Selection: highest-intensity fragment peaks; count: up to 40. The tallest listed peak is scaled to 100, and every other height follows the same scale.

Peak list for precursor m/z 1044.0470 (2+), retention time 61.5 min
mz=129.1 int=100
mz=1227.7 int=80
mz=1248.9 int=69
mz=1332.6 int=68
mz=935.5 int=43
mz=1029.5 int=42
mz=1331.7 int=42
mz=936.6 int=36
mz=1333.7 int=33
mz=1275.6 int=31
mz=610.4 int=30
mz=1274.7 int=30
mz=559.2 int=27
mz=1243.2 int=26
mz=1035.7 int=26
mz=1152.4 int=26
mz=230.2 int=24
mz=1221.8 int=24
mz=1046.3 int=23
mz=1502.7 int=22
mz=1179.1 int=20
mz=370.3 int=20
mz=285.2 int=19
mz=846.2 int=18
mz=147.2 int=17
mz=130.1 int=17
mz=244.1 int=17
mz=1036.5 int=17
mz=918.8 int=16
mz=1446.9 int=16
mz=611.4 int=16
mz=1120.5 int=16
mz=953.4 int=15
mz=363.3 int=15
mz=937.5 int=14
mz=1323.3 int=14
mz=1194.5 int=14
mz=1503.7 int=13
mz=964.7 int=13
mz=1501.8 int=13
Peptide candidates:
* GLGGIGMGLGPGGQPIDANHLR | 90%
Mods: none; Formula: C89H147N29O27S; Theoretical neutral mass: 2086.0742 Da; Precursor mass error: +2.5 ppm; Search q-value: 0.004; Observed mass: 2086.079 Da; Stretches of unproven order: G1-G4, I5-M7, G8-L9, P11-G12, G13-Q14, P15-D17, A18-R22
Ions assigned: y5 = 610.4, y8 +PID = 935.5, y10 +GQ = 1120.5, y12 +PG = 1274.7, y13 +G = 1331.7, y15 +GL = 1501.8, b4 = 285.2, b14 = 1152.4, a5 = 370.3, y5 isotope = 611.4

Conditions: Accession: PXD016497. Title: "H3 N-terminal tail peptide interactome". Organism(s): Xenopus laevis. Sample conditions: material: egg extract; extract: biotinylated H3.3 N-terminal tail peptide pull-down, streptavidin beads. The protein sample was treated with trypsin for digestion. Spectra were acquired by HCD fragmentation; the instrument was Orbitrap Fusion. Expect fragment mass errors of up to 0.5 m/z.